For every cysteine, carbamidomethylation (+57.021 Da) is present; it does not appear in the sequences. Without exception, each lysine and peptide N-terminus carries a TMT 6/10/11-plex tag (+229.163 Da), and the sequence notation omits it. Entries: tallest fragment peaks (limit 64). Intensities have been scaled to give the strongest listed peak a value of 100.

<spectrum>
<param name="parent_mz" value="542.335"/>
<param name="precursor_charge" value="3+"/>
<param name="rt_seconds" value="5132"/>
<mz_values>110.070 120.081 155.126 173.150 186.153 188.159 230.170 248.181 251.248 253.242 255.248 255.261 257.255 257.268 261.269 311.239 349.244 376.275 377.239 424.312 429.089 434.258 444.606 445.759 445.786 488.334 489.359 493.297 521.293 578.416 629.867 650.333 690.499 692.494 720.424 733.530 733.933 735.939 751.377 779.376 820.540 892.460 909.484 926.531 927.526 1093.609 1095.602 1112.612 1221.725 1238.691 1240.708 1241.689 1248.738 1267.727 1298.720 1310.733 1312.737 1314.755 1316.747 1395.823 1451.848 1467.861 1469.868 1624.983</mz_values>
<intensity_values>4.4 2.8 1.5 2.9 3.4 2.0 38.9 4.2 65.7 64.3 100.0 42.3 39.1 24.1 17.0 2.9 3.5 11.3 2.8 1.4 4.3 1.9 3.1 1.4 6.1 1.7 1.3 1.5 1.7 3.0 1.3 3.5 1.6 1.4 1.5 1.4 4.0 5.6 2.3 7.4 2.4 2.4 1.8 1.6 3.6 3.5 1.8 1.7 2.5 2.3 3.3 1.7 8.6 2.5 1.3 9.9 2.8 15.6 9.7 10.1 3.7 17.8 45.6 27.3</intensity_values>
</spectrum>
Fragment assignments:
376.275 y1 +K
733.530 y2 +K
488.334 y4^2 +EL
1248.738 y7 +GSE
377.239 b1 +F
434.258 b2 +G
521.293 b3 +S
650.333 b4 +E
779.376 b5 +E
892.460 b6 +L
349.244 a1
493.297 a3
751.377 a5
1624.983 p
120.081 F immonium
230.170 whole tag
Putative peptide: FGSEELKK, probable, 90%
PTMs: only the fixed ones; Chemical formula: C66[13C]12H128N13[15N]3O20; Theoretical neutral mass: 1623.9804 Da; Matched intensity: 18%; Backbone bonds with an ion: 7 of 7; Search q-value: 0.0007; Neutral mass: 1623.983 Da; Specificity: one end was not made by the enzyme; Stretches of unproven order: none

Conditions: The sample was sourced from Cyprinodon variegatus. Conditions of this sample: run type: fraction series; material: liver; sex: male; TMT mix: 5 ethinyl estradiol 100 ng/L pools and 5 solvent control (DMSO) pools; time: 7 days exposure. The proteins were cleaved with trypsin. The measurements were made on LTQ Orbitrap Elite.